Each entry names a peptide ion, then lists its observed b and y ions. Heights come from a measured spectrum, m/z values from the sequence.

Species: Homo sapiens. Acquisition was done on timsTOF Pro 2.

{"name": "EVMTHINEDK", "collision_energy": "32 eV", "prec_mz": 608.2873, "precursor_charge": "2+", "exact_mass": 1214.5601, "data": [[229.118, 351, "b2"], [262.140, 636, "y2"], [360.159, 455, "b3"], [391.182, 559, "y3"], [461.206, 792, "b4"], [505.225, 922, "y4"], [598.265, 571, "b5"], [618.309, 636, "y5"], [711.349, 143, "b6"], [755.368, 325, "y6"], [856.416, 143, "y7"], [954.435, 143, "b8"], [987.456, 1000, "y8"], [1086.525, 480, "y9"]]}

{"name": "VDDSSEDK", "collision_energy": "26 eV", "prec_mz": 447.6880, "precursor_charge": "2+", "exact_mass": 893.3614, "data": [[215.103, 659, "b2"], [262.140, 523, "y2"], [391.182, 261, "y3"], [478.214, 523, "y4"], [565.246, 580, "y5"], [680.273, 841, "y6"], [795.300, 1000, "y7"]]}

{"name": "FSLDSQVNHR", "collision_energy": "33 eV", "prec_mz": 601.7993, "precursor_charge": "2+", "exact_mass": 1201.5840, "data": [[235.108, 1000, "b2"], [312.178, 573, "y2"], [426.221, 369, "y3"], [463.219, 204, "b4"], [525.289, 942, "y4"], [550.251, 117, "b5"], [653.348, 699, "y5"], [678.309, 476, "b6"], [740.380, 806, "y6"], [777.378, 466, "b7"], [855.407, 748, "y7"], [968.491, 612, "y8"], [1055.523, 194, "y9"]]}

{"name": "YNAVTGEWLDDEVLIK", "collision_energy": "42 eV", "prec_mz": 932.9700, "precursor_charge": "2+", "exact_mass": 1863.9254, "data": [[260.197, 266, "y2"], [278.114, 411, "b2"], [349.151, 1000, "b3"], [373.281, 460, "y3"], [448.219, 371, "b4"], [472.349, 395, "y4"], [549.267, 194, "b5"], [601.392, 379, "y5"], [606.288, 89, "b6"], [716.419, 298, "y6"], [735.331, 194, "b7"], [831.446, 218, "y7"], [944.530, 403, "y8"], [1034.494, 194, "b9"], [1130.609, 97, "y9"], [1316.673, 185, "y11"], [1417.721, 290, "y12"], [1516.789, 250, "y13"]]}